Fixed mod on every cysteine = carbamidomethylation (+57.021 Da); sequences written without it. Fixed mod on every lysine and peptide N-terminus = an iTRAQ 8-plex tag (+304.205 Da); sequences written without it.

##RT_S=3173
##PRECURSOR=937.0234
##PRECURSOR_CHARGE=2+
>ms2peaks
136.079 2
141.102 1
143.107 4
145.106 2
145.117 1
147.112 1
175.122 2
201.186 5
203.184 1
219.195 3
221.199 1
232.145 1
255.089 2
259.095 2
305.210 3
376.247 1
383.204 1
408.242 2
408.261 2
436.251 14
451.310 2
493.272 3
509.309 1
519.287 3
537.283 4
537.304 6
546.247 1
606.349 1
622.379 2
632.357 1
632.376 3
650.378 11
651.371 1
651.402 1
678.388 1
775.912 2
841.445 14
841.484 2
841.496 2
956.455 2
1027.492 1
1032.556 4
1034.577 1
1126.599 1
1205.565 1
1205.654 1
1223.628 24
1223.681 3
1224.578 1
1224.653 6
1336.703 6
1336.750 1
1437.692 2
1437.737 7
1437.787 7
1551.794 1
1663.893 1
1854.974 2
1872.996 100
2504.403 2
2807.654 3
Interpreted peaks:
175.122 y1 +R
678.388 y6
841.445 y7 +Y
1126.599 y10 +VAD
1223.628 y11 +P
1336.703 y12 +L
1437.787 y13 +T
436.251 b1 +M
537.304 b2 +T
650.378 b3 +L
1032.556 b7
1205.654 y11-18
519.287 b2-18
632.376 b3-18
408.261 a1
509.309 a2
622.379 a3
1872.996 p
305.210 tag ion
Best hit: MTLPVADYFSLVGR (firm, 99%)
Theoretical neutral mass: 1872.0122 Da
Explained intensity: 71%
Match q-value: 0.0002

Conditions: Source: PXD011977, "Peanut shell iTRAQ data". Species: Arachis hypogaea. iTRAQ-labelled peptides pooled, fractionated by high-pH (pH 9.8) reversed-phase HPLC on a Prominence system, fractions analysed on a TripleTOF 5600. Sample conditions: run type: fraction series; material: shell; extract: high-pH reversed-phase peptide fraction; itraq channels: mixed treatment conditions. Proteolytic enzyme: trypsin. Run on TripleTOF 5600.